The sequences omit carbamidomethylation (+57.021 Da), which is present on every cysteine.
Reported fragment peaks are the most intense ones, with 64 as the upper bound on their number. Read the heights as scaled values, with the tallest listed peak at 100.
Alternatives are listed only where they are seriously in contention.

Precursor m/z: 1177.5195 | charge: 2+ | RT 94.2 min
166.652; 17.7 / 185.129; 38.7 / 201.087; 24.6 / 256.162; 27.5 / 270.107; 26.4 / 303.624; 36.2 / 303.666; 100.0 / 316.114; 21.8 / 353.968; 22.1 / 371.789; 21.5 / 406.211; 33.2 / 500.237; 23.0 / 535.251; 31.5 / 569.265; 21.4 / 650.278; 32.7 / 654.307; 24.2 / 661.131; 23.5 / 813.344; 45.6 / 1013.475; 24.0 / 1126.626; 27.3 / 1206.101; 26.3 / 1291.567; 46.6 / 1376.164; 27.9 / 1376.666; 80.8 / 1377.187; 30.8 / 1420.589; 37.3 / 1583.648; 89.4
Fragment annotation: 185.13 = b2, 201.09 = int(AE), 256.16 = b3, 316.11 = int(AED), 406.21 = y3, 500.24 = b5, 535.25 = y4, 650.28 = y5, 654.31 = b7-H2O, 813.34 = y6, 1013.48 = y8, 1291.57 = y10, 1420.59 = y11, 1583.65 = y12
Peptide call: ALAEDATVYEYDSIYDEMQK
ID confidence: near certain
Modified residues: none; Elemental formula: C103H152N22O39S; Protein match: Nuclear speckle splicing regulatory protein 1 (NSRP1, Q9H0G5); Protein's organism: Homo sapiens; Observed mass: 2353.024 Da; Order not shown by the fragments: A1-L2, E4-D5, A6-V8, Y11-D12, S13-I14, M18-K20

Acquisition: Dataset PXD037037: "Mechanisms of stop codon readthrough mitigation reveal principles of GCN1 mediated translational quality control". The study covers Caenorhabditis elegans and Homo sapiens. Digestion of the proteins employed trypsin. Precursors were fragmented using HCD; instrument: Q Exactive HF.